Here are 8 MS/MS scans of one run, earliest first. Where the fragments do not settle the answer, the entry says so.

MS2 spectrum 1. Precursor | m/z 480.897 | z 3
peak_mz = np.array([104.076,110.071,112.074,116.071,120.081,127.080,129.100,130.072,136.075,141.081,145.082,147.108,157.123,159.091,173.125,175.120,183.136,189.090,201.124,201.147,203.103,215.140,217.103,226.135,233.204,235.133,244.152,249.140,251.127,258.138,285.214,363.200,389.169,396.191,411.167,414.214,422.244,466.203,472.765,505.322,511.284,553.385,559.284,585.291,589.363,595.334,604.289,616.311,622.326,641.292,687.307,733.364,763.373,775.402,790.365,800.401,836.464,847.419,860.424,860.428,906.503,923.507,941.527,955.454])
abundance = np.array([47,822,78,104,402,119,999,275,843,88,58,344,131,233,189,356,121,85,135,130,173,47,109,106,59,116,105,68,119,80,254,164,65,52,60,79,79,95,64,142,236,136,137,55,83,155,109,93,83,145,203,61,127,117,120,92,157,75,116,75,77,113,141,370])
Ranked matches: unknown
Observed mass: 1439.669 Da

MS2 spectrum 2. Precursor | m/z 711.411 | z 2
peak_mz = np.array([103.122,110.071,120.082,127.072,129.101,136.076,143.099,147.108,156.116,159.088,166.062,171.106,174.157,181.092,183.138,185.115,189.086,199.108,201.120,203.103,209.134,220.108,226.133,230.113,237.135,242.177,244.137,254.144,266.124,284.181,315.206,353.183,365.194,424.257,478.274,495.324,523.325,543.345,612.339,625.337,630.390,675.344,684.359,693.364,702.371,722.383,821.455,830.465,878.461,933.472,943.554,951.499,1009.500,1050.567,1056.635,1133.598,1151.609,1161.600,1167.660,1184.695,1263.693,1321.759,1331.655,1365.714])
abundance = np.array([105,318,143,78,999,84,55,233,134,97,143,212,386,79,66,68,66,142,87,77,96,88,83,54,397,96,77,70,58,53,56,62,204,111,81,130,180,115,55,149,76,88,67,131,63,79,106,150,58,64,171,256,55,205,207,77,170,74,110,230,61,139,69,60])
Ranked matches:
* VHQLLAESPSLVK as its M+1 isotope | firm
Share of listed intensity explained: 26%
Cleavages seen: 7 of 12
Observed mass: 1420.807 Da (M+1 peak)
Order not fixed by the main ion series: A6-E7, P9-K13
Fragment assignments: 543.345 y5, 630.390 y6, 830.465 y8, 943.554 y9, 1056.635 y10, 1184.695 y11, 1321.759 y12, 237.135 b2, 365.194 b3, 478.274 b4, 878.461 b8, 1167.660 y11-17, 110.071 H immonium

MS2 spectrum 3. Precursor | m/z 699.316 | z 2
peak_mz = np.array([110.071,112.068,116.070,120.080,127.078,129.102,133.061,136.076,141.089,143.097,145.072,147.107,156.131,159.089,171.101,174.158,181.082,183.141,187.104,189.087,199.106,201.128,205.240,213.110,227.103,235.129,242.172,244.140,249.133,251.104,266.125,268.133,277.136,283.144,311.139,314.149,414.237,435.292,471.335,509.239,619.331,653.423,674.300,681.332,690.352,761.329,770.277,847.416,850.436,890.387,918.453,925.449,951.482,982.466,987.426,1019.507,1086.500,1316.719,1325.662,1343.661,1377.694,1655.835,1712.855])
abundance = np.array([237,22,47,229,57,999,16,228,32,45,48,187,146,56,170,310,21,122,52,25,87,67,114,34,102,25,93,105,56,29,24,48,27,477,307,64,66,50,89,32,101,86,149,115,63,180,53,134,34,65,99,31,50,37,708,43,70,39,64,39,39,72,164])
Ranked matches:
* FYVPESPEDDAK as its M+1 isotope | good
Share of listed intensity explained: 46%
Cleavages seen: 5 of 11
Observed mass: 1396.617 Da (M+1 peak)
Order not fixed by the main ion series: F1-Y2, P7-K12
Fragment assignments: 674.300 y6, 761.329 y7, 890.387 y8, 987.426 y9, 1086.500 y10, 311.139 b2, 129.102 y1-18, 283.144 a2, 120.080 F immonium, 136.076 Y immonium

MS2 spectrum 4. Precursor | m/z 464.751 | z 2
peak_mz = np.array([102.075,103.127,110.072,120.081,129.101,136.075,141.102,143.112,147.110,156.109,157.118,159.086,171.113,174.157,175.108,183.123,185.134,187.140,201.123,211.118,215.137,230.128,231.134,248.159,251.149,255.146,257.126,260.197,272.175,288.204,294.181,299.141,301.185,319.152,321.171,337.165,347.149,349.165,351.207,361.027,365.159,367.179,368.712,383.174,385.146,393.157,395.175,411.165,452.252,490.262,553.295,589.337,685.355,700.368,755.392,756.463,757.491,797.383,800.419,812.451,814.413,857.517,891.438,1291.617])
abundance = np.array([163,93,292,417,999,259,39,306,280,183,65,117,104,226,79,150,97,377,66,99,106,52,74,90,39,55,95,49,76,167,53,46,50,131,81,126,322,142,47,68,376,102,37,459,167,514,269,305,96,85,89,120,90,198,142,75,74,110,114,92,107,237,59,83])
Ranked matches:
* LNFTGFTK as its M+1 isotope | good
Share of listed intensity explained: 24%
Cleavages seen: 6 of 7
Observed mass: 927.487 Da (M+1 peak)
Order not fixed by the main ion series: G5-F6
Fragment assignments: 147.110 y1, 248.159 y2, 452.252 y4, 553.295 y5, 700.368 y6, 814.413 y7, 129.101 y1-18, 231.134 y2-17, 797.383 y7-17, 120.081 F immonium

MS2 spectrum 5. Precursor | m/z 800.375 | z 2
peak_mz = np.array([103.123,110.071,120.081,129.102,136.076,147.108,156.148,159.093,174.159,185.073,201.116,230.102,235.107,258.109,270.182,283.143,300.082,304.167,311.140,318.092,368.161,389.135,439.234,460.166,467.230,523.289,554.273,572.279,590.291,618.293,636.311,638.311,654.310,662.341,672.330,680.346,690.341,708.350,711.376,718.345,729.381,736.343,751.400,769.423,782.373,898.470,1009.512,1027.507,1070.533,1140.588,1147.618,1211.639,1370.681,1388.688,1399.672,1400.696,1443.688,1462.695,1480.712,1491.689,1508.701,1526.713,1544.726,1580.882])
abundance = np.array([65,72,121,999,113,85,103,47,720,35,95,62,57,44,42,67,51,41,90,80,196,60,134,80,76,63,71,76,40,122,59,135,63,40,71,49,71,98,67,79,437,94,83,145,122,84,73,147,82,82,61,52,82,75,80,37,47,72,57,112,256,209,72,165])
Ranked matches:
* DSDAAIEFIN[Deamidated]NYVK | good
Share of listed intensity explained: 31%
Cleavages seen: 8 of 13
Observed mass: 1598.735 Da
Order not fixed by the main ion series: D1-D3, N11-K14
Fragment assignments: 523.289 y4, 638.311 y5, 751.400 y6, 898.470 y7, 1027.507 y8, 1140.588 y9, 1211.639 y10, 318.092 b3, 389.135 b4, 460.166 b5, 129.102 y1-18, 1009.512 y8-18, 690.341 y12-18(2+), 300.082 b3-18, 120.081 F immonium, 136.076 Y immonium

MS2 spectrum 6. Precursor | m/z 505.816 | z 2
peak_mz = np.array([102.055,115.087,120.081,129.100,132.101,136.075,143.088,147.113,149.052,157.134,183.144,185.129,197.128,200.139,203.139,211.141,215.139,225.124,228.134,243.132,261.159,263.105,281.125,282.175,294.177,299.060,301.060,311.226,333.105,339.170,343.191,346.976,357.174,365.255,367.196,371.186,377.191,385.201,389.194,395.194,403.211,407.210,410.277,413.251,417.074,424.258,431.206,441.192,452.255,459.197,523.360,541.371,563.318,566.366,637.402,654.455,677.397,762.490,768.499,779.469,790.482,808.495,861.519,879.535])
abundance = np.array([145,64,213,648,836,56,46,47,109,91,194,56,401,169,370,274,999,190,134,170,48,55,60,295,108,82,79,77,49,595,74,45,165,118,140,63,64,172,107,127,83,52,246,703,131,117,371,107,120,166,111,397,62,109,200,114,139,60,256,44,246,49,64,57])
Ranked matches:
* ELNLKPLAL | firm
Share of listed intensity explained: 47%
Cleavages seen: 5 of 8
Observed mass: 1009.617 Da
Order not fixed by the main ion series: E1-L2, K5-L7
Fragment assignments: 132.101 y1, 203.139 y2, 541.371 y5, 654.455 y6, 768.499 y7, 243.132 b2, 357.174 b3, 808.495 b7, 879.535 b8, 185.129 y2-18, 225.124 b2-18, 339.170 b3-18, 452.255 b4-18, 677.397 b6-18, 790.482 b7-18, 861.519 b8-18, 102.055 a1, 215.139 a2, 200.139 LN-28 internal, 228.134 LN internal, 410.277 KPLA internal

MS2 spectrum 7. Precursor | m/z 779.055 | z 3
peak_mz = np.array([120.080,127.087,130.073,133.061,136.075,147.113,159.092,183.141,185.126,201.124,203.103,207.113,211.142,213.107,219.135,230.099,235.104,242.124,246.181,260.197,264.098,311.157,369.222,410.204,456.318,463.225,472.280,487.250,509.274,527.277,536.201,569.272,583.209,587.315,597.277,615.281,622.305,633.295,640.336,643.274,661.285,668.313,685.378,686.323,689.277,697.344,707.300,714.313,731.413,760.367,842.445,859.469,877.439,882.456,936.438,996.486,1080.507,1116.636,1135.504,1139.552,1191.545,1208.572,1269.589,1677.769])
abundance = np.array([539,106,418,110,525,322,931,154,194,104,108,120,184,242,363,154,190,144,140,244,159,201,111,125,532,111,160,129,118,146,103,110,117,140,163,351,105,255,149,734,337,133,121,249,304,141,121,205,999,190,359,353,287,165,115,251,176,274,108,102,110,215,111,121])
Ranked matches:
* GPSSVVITGDFDNWQGSMPLVK as its M+1 isotope | good
Share of listed intensity explained: 32%
Cleavages seen: 6 of 21
Observed mass: 2334.143 Da (M+1 peak)
Order not fixed by the main ion series: G1-V6, I7-W14, G16-M18, P19-L20
Fragment assignments: 147.113 y1, 246.181 y2, 456.318 y4, 731.413 y7, 859.469 y8, 527.277 b6, 842.445 y8-17, 1677.769 y15-17, 410.204 b5-18, 509.274 b6-18, 127.087 a2, 120.080 F immonium, 159.092 W immonium

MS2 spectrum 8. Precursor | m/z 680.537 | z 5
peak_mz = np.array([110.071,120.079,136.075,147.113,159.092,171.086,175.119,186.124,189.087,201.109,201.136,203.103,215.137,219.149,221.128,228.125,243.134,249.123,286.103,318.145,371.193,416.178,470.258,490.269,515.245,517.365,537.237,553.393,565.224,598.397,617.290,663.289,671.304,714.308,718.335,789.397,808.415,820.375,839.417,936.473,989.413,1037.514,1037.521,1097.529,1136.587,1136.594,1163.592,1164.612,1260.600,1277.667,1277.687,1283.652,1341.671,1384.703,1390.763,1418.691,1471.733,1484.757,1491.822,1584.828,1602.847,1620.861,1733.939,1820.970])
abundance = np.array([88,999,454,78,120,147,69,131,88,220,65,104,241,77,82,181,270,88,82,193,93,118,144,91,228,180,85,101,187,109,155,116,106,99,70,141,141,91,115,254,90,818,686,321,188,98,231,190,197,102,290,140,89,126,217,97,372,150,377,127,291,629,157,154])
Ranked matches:
* IELNIVDGFDHSYYFISTFVPTHAEFHAK as its M+1 isotope | good
Share of listed intensity explained: 33%
Cleavages seen: 10 of 28
Observed mass: 3397.649 Da (M+1 peak)
Order not fixed by the main ion series: I1-E2, L3-N4, I5-F15, P21-T22, H23-A28
Fragment assignments: 147.113 y1, 839.417 y7, 1037.514 y9, 1136.587 y10, 1283.652 y11, 1384.703 y12, 1471.733 y13, 1584.828 y14, 243.134 b2, 470.258 b4, 215.137 a2, 110.071 H immonium, 120.079 F immonium, 136.075 Y immonium

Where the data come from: The protease here was trypsin.